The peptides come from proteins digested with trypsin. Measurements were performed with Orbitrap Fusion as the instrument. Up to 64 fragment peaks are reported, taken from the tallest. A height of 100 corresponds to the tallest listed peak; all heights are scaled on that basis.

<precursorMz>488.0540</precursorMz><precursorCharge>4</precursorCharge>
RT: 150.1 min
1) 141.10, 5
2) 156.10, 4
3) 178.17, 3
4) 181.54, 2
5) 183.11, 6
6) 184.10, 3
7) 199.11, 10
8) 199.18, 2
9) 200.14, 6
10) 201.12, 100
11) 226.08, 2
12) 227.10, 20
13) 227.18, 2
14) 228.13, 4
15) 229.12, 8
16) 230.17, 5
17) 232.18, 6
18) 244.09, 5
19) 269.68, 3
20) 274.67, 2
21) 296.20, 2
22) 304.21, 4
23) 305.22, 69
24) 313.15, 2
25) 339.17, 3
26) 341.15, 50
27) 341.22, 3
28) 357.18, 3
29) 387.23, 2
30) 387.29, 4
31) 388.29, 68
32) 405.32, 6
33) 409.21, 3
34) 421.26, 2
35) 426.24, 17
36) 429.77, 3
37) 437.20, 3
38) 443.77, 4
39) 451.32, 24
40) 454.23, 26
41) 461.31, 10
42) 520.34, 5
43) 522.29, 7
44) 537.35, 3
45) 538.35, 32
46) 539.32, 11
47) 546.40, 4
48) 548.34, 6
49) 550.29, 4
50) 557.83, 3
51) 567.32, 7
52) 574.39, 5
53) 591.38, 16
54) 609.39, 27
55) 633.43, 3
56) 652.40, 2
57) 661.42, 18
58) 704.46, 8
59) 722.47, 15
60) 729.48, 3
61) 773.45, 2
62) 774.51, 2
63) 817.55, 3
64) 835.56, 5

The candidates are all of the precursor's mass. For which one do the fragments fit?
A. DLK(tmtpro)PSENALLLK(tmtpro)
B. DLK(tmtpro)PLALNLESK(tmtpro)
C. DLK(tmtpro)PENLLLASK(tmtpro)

Option C. Counting the matched b and y ions gives 3 for A, 5 for B and 9 for C.

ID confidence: very high, 99%
What each peak is: 201.12 (a2); 229.12 (b2); 269.68 (y2^2); 296.20 (y3-H2O^2); 305.22 (intact tag); 339.17 (internal-ENL-H2O); 341.15 (internal-PEN); 341.22 (internal-NLL); 357.18 (internal-ENL); 451.32 (y1); 454.23 (internal-PENL); 520.34 (y2-H2O); 538.35 (y2); 557.83 (b7^2); 567.32 (internal-PENLL); 591.38 (y3-H2O); 609.39 (y3); 633.43 (a3); 661.42 (b3); 704.46 (y4-H2O); 722.47 (y4); 773.45 (internal-K(tmtpro)PEN); 817.55 (y5-H2O); 835.56 (y5)